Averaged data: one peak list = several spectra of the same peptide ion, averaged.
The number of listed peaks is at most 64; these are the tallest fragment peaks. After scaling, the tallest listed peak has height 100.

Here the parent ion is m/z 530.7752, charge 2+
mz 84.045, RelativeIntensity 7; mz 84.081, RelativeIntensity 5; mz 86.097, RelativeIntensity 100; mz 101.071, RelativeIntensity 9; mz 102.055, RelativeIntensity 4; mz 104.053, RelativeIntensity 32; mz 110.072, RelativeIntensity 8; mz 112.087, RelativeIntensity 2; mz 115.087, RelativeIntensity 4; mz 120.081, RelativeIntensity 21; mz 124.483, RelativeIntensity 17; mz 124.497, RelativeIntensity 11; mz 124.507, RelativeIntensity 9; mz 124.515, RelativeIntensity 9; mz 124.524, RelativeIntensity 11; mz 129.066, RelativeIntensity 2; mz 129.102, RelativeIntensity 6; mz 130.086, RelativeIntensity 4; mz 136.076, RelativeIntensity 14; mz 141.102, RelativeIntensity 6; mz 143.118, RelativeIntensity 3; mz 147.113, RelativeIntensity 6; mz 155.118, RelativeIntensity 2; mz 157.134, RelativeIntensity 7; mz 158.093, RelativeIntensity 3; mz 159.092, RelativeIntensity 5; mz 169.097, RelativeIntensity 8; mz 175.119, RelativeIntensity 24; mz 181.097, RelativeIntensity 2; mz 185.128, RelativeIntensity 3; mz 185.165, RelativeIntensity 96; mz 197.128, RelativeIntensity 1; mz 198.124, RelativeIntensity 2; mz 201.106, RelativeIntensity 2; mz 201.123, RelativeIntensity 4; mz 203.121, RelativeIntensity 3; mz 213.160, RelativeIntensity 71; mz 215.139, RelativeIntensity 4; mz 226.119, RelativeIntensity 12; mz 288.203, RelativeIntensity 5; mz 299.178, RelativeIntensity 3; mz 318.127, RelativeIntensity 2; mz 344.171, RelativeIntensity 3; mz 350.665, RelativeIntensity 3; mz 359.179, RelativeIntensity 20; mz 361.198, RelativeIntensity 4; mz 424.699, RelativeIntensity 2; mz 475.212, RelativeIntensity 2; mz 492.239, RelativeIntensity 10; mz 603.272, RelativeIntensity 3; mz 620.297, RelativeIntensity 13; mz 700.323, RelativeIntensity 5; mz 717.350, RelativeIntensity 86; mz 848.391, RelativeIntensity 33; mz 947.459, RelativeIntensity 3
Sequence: LVMPQMWR
Estimated confidence: almost certain
Molecular formula: C48H77N13O10S2; Source protein: Arginine ABC transporter permease protein ArtQ (artQ, P0AE34); Taxon: Escherichia coli
Peaks accounted for: {"Q-17 immonium": 84.045, "L/I immonium": 86.097, "Q immonium": 101.071, "M immonium": 104.053, "R-17 immonium": 112.087, "y1-17": 158.093, "W immonium": 159.092, "y1": 175.119, "a2": 185.165, "internal PQ-28": 198.124, "b2": 213.160, "internal PQ": 226.119, "internal MW": 318.127, "y2-17": 344.171, "y5-17^2+": 350.665, "y5^2+": 359.179, "y2": 361.198, "y6^2+": 424.699, "y3-17": 475.212, "y3": 492.239, "y4-17": 603.272, "y4": 620.297, "y5-17": 700.323, "y5": 717.350, "y6": 848.391, "y7": 947.459}

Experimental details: Species: Escherichia coli. The spectra were recorded with HCD fragmentation.